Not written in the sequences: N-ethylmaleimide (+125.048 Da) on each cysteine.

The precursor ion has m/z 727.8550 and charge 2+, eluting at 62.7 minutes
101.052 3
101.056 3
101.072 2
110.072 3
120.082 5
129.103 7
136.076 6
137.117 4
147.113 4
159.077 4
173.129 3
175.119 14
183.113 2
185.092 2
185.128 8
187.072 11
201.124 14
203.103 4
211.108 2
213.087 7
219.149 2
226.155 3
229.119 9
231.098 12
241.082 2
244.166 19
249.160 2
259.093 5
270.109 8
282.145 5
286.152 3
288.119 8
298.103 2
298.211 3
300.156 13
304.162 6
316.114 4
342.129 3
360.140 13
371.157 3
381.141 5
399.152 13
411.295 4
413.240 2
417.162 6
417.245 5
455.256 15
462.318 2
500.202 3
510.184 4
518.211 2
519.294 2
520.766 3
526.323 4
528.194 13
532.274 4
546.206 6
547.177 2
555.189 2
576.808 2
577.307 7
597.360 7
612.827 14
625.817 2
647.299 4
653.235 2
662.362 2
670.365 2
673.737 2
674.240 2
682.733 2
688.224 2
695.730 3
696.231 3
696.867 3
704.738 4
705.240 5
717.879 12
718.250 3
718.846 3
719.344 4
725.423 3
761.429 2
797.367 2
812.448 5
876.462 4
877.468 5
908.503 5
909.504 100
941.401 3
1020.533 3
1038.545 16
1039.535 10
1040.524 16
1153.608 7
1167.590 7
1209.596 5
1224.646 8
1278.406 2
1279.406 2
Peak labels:
101.072	immonium Q
159.077	a2
185.092	internal PS
185.128	y1
187.072	b2
201.124	internal DL-28
203.103	internal ET-28
213.087	internal ET-18
229.119	internal DL
231.098	internal ET
241.082	internal EE-18
259.093	internal EE
270.109	b3-18
288.119	b3
298.211	y2
300.156	internal ADL
342.129	internal ETE-18
360.140	internal ETE
399.152	b4-18
411.295	y3
413.240	internal ADLL
417.162	b4
455.256	y8^2
518.211	a5
526.323	y4
528.194	b5-18
546.206	b5
597.360	y5
625.817	y11-18^2
718.846	p-18^2
719.344	p-17^2
725.423	y6
812.448	y7
909.504	y8
1020.533	y9-18
1038.545	y9
1167.590	y10
Candidates, best first: {"GETEEPSQADLLR(+10.01)": "99%"}
Elemental formula: C53[13C]6H97N13[15N]4O25 | Error: +2.1 ppm

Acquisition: Sample species: Drosophila melanogaster. The sample: strain: S2R+; material: cells; silac mix: Hakai knockdown (heavy) vs lacZ control knockdown (light), forward. Proteins were proteolysed with trypsin. Fragment spectra were generated by HCD and measured on Q Exactive Plus.